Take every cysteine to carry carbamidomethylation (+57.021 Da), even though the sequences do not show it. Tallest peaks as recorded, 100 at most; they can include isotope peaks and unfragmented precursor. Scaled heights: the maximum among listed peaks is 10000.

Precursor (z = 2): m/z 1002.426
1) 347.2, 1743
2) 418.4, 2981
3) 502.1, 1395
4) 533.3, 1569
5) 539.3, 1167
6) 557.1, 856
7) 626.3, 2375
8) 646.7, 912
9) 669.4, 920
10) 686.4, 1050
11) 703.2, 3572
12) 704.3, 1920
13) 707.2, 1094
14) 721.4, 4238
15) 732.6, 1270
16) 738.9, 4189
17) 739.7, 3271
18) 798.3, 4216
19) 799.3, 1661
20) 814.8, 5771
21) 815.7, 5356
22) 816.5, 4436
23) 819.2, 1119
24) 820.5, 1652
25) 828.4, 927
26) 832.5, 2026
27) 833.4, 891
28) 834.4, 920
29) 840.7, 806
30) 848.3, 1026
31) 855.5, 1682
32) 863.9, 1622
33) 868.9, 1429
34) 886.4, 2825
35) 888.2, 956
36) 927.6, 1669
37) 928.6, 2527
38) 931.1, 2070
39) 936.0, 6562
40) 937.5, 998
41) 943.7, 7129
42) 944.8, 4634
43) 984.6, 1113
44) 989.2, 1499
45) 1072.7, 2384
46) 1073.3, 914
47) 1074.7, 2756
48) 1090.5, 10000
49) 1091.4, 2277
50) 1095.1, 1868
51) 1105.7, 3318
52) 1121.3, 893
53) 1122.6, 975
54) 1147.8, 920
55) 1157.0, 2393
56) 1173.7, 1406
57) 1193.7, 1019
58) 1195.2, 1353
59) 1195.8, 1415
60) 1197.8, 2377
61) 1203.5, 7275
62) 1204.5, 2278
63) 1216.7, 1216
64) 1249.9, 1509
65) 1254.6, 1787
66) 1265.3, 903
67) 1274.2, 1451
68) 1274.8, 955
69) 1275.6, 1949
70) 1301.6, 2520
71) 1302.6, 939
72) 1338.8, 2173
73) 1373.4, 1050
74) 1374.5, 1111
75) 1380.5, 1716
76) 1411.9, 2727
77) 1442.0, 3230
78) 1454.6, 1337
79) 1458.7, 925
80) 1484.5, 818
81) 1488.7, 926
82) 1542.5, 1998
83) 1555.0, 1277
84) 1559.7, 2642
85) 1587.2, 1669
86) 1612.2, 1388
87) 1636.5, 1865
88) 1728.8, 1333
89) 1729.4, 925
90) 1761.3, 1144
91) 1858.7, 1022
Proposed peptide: NYGDLS[Phospho]ALEEEGLDAAEK
Certainty: secure
Alternatives: none found
Monoisotopic mass: 2002.8409 Da
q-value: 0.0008
Assigned peaks:
| m/z | ion |
|---|---|
| 347.2 | y(3) |
| 418.4 | y(4) |
| 533.3 | y(5) |
| 686.4 | y(7)-NH3 |
| 703.2 | y(7) or b(7)-H3PO4 |
| 721.4 | y(13)++ |
| 814.8 | y(16)-H3PO4++ |
| 832.5 | y(8) |
| 833.4 | y(8) 13C |
| 863.9 | y(16)++ |
| 886.4 | a(8) |
| 1074.7 | b(10)-H3PO4 |
| 1090.5 | y(10) |
| 1091.4 | y(10) 13C |
| 1203.5 | y(11) |
| 1204.5 | y(11) 13C |
| 1274.8 | y(12) |
| 1301.6 | b(11) |
| 1302.6 | b(11) 13C |
| 1442.0 | y(13) |
| 1454.6 | b(13)-NH3 |
| 1488.7 | b(14)-H3PO4 |
| 1559.7 | b(15)-H3PO4 |
| 1728.8 | b(16) |

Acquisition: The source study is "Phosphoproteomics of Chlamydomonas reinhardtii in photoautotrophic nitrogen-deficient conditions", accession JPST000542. The study asks which phosphorylation events depend on the kinase TAR1 in Chlamydomonas reinhardtii under photoautotrophic nitrogen-deficient conditions with air containing 5% CO2. Wild type, the tar1-1 mutant and a third line (C1, probably a complemented line) were sampled at 0, 0.5 and 6 h, with four replicates each, for phosphoproteomics. Experimental condition: organism: Chlamydomonas reinhardtii; material: cells; genotype: tar1-1 mutant; medium: photoautotrophic, nitrogen-deficient, air with 5% CO2. Peptides were produced with trypsin as the protease. Measured on LTQ Orbitrap. Expect fragment mass errors of up to 0.5 m/z.